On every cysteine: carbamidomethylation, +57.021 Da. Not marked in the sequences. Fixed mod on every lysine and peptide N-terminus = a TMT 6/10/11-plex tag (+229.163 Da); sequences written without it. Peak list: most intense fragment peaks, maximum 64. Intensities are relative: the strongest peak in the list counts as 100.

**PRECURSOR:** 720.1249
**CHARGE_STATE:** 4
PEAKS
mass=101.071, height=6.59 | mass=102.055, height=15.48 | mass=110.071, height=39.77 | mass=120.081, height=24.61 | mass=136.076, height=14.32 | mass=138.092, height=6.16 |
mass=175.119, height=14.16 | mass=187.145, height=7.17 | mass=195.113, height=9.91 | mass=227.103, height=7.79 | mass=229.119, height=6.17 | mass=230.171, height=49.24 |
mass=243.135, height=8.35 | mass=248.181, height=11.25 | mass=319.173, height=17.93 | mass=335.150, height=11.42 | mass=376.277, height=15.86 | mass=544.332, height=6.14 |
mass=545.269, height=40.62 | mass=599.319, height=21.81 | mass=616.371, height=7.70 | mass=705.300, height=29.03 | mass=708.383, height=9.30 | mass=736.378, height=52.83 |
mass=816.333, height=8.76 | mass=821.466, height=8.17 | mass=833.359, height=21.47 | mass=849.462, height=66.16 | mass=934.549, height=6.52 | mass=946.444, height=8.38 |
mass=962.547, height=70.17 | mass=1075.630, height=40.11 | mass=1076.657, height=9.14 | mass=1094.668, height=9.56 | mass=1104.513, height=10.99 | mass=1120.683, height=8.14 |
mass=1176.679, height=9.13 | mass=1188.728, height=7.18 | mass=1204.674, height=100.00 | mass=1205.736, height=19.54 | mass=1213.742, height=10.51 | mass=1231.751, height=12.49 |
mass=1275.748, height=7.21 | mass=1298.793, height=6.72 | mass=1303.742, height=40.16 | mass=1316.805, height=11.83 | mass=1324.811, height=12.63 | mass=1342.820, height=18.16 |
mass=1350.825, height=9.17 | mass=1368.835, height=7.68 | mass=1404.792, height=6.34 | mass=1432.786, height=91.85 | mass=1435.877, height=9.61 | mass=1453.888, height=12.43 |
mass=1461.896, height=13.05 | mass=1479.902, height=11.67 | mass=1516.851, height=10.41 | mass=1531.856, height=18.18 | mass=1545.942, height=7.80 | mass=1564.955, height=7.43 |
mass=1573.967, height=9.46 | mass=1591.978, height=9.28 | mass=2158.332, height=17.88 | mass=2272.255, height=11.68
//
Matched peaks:
- y1 +R, 175.12
- y3 +SG, 319.17
- y5 +PE, 545.27
- y6 +C, 705.30
- y7 +Q, 833.36
- y8 +L, 946.44
- y10 +GT, 1104.51
- b3 +TMH, 599.32
- b4 +H, 736.38
- b5 +L, 849.46
- b6 +L, 962.55
- b7 +L, 1075.63
- b8 +E, 1204.67
- b9 +V, 1303.74
- b10 +E, 1432.79
- b11 +V, 1531.86
- y7-17, 816.33
- a4, 708.38
- a5, 821.47
- a6, 934.55
- a8, 1176.68
- a9, 1275.75
- a10, 1404.79
- internal PE, 227.10
- internal EV, 229.12
- internal LE, 243.14
- imm Q, 101.07
- imm E, 102.06
- imm H, 110.07
- intact tag, 230.17
Matches:
1) TMHHLLLEVEVIEGTLQCPESGR - 99%
Modified residues: only the fixed ones | Matched intensity: 69% | Bond coverage: 16 of 22 | Stretches of unproven order: T1-H3, I12-E13, G14-T15, P19-E20, S21-G22

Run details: The specimen is from Homo sapiens. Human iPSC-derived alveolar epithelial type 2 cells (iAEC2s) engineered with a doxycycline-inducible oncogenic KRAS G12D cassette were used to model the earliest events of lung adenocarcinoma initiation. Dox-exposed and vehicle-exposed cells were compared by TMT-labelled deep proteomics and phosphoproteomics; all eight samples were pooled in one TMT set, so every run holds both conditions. Conditions of this sample: strain: iPSC line with NKX2-1 GFP and SFTPC tdTomato reporters; material: iPSC-derived alveolar epithelial type 2 cells; genotype: doxycycline-inducible KRAS G12D in AAVS1; extract: whole proteome; tmt mix: doxycycline vs vehicle. Proteins were proteolysed with trypsin. Instrument for these spectra: Q Exactive HF-X. Fragments with a clear isotope pattern were recalculated as singly charged ions.